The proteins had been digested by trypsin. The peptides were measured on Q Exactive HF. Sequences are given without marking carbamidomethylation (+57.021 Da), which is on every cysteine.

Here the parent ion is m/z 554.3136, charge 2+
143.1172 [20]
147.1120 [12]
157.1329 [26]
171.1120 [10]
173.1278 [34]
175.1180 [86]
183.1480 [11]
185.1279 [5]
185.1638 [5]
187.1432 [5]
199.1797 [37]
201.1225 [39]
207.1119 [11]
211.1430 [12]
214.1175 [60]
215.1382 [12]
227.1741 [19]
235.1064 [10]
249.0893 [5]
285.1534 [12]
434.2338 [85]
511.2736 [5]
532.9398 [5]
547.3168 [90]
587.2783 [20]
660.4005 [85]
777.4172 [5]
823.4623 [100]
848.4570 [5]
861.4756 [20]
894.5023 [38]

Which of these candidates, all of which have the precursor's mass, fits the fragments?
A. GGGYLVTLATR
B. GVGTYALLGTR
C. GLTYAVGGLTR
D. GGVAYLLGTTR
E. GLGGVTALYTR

The answer is D. For the b and y ions, the match counts are 2 for A, 3 for B, 2 for C, 8 for D and 4 for E.

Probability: 0.99
Assignments:
mz,ion
143.1172,int(VA-28)
171.1120,int(VA)
175.1180,y1
199.1797,int(LL-28)
207.1119,int(AY-28)
214.1175,b3
227.1741,int(LL)
235.1064,int(AY)
285.1534,b4
434.2338,y4
547.3168,y5
660.4005,y6
823.4623,y7
894.5023,y8